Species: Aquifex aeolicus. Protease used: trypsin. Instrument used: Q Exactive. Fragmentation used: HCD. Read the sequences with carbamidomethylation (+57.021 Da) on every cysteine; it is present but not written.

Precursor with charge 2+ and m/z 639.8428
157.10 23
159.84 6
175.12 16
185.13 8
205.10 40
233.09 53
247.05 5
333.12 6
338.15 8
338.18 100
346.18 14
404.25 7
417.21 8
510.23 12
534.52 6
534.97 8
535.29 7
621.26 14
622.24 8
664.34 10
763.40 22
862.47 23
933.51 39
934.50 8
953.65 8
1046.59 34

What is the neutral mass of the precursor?
1277.671 Da. Working: subtract the proton mass 1.00728 from the m/z, then multiply by 2.

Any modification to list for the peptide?
No modification to report.

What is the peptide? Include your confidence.
TMLAVVEMEKK (prob. 99%)

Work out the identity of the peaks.
- 185.13: internal-LA
- 205.10: a2+
- 233.09: b2+
- 346.18: b3+
- 404.25: y3+
- 417.21: b4+
- 535.29: y4+
- 664.34: y5+
- 763.40: y6+
- 862.47: y7+
- 933.51: y8+
- 1046.59: y9+